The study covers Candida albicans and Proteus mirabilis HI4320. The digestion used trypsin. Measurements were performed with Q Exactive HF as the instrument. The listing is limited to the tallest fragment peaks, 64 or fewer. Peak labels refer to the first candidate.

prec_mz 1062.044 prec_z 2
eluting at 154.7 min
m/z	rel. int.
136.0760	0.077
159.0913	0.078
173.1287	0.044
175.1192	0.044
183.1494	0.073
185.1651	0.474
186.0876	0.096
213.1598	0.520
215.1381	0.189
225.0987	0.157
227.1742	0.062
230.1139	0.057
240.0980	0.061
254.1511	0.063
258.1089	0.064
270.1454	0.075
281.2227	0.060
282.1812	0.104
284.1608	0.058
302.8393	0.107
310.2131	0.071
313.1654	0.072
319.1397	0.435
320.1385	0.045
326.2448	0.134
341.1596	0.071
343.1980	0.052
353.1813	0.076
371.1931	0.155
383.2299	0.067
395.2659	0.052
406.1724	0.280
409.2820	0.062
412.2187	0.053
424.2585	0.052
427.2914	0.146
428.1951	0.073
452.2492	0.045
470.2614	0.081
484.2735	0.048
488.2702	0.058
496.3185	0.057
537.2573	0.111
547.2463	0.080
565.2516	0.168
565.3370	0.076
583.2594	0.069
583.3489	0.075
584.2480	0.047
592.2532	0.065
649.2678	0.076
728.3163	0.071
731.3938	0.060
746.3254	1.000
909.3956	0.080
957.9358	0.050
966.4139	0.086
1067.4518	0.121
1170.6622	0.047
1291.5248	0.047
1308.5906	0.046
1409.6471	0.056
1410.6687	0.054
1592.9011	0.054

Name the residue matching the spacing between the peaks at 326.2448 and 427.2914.
Gap: 101.0466 | Match: threonine (T) | Residue mass: 101.0477

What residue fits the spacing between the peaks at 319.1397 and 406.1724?
For a gap of 87.0327, the match is serine (S), with residue mass 87.0320.

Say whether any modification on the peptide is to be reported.
No, there is none to report.

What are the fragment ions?
319.1397: y2 +HY | 406.1724: y3 +S | 592.2532: y4 +W | 649.2678: y5 +G | 746.3254: y6 +P | 909.3956: y7 +Y | 966.4139: y8 +G | 1067.4518: y9 +T | 1308.5906: y12 +GAI | 1409.6471: y13 +T | 213.1598: b2 +VI | 326.2448: b3 +I | 427.2914: b4 +T | 728.3163: y6-H2O | 409.2820: b4-H2O | 496.3185: b5-H2O | 583.3489: b6-H2O | 185.1651: a2 | 215.1381: internal-IT | 225.0987: internal-SH | 227.1742: internal-II | 230.1139: internal-TGA | 341.1596: internal-PGW | 343.1980: internal-ITGA | 428.1951: internal-PGWS | 565.2516: internal-PGWSH | 136.0760: immonium Y | 159.0913: immonium W

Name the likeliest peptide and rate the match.
VIITSSITGAITGYPGWSHY (confident, 99%)

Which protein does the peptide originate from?
Probable short chain dehydrogenase (PMI3202, B4F158, Proteus mirabilis), residues 132 to 151.